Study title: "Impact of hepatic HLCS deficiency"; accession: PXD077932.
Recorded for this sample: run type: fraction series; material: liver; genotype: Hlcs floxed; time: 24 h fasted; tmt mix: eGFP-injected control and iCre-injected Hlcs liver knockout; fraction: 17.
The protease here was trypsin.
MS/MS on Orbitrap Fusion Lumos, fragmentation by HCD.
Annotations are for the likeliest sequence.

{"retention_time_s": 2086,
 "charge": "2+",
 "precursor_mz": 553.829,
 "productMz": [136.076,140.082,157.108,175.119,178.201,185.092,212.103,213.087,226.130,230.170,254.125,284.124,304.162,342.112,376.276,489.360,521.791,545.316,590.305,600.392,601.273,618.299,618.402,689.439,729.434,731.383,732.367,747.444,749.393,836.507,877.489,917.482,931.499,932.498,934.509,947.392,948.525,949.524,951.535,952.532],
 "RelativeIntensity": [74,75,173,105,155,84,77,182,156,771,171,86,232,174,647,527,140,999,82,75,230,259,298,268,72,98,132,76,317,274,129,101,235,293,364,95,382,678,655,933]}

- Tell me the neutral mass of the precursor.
  Neutral mass: 1105.643 Da; formula: (m/z − 1.00728) × 2.

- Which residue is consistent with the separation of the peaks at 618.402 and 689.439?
  For a gap of 71.037, the match is alanine (A), with residue mass 71.037.

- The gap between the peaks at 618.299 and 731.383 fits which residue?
  They sit 113.084 apart, and that matches leucine or isoleucine (L/I) (residue mass 113.084).

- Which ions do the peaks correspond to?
  230.170 (tag ion); 254.125 (b2-NH3); 376.276 (y1); 489.360 (y2); 545.316 (prec-NH3^2); 590.305 (a5); 600.392 (y3-H2O); 601.273 (b5-NH3); 618.299 (b5); 618.402 (y3); 689.439 (y4); 731.383 (b6); 836.507 (y5)

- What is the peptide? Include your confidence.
  - RNFAELK[TMT6plex] (prob. 99%)